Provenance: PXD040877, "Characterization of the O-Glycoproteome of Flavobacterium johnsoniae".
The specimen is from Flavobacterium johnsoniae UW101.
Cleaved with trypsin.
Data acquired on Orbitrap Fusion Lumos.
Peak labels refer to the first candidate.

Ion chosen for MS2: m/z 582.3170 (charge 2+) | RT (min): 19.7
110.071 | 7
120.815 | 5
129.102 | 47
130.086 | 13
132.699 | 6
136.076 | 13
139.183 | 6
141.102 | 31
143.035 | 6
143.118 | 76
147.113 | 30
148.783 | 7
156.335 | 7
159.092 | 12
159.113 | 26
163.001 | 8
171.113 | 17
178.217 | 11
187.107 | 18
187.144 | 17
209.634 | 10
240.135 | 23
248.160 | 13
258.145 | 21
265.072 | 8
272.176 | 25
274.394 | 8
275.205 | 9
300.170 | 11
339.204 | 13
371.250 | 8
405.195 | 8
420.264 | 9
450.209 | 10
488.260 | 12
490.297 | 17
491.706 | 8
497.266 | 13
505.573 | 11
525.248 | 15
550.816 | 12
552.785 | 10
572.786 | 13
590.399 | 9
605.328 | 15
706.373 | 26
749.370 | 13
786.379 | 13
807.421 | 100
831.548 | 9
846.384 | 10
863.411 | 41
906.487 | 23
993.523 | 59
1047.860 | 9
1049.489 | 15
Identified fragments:
- y1 +K, 147.113
- y2 +K, 275.205
- y5 +ASG, 490.297
- y6 +D, 605.328
- y7 +T, 706.373
- y8 +T, 807.421
- y9 +V, 906.487
- y10 +S, 993.523
- y10 2+, 497.266
- b2 +GI, 171.113
- b3 +S, 258.145
- y1-H2O, 129.102
- y1-NH3, 130.086
- y10-H2O 2+, 488.260
- b3-H2O, 240.135
- b4-H2O, 339.204
- a2, 143.118
- int SV-CO, 159.113
- int SV, 187.107
Ranked matches:
- GISVTTDASGKK (confidence 0.99)
PTMs: none; Theoretical neutral mass: 1162.6194 Da; Precursor mass error: +0.1 ppm; Intensity explained: 56%; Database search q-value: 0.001; From protein: Allergen V5/Tpx-1 family protein (Fjoh_4541, A5FB75); Position in protein: 130-141; Organism: Flavobacterium johnsoniae